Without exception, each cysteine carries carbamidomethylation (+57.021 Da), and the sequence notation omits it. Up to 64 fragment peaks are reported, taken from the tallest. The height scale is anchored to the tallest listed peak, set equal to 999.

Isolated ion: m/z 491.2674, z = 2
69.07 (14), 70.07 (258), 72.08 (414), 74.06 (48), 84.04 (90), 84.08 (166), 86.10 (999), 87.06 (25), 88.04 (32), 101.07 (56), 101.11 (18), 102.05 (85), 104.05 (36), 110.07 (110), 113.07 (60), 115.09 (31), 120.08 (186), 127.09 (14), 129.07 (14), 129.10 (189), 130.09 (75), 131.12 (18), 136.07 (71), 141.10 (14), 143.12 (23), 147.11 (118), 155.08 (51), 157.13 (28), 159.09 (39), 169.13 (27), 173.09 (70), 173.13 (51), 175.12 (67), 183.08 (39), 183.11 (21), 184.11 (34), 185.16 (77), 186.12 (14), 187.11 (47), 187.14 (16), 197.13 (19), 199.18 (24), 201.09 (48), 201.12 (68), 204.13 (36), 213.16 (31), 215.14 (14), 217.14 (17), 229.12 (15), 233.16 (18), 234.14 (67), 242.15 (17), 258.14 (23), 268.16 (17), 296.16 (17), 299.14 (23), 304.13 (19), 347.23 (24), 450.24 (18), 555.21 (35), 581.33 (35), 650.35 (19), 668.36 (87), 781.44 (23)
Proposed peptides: {"EALSSFLSK": "99%"}
Modified residues: none | Bond coverage: 6 of 8 | Protein: MYB binding protein (P160) 1a (MYBBP1A, A0A671TT56) | Neutral mass: 980.520 Da | Residues the ladder does not order: E1-A2, S5-F6
Explained peaks: 84.04 (immonium E-H2O), 84.08 (immonium K-NH3), 86.10 (immonium L/I), 101.11 (immonium K), 102.05 (a1), 120.08 (immonium F), 129.10 (y1-H2O), 130.09 (y1-NH3), 147.11 (y1), 173.09 (a2), 173.13 (internal LS-CO), 183.08 (b2-H2O), 183.11 (internal LS-H2O), 201.09 (b2), 201.12 (internal LS), 234.14 (y2), 296.16 (b3-H2O), 347.23 (y3), 581.33 (y5), 668.36 (y6), 781.44 (y7)

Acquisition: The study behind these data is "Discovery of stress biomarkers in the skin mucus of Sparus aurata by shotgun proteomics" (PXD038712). organism=Sparus aurata. Experimental condition: material: skin mucus; treatment: hypoxia. The digest was prepared with trypsin. Which instrument? Q Exactive.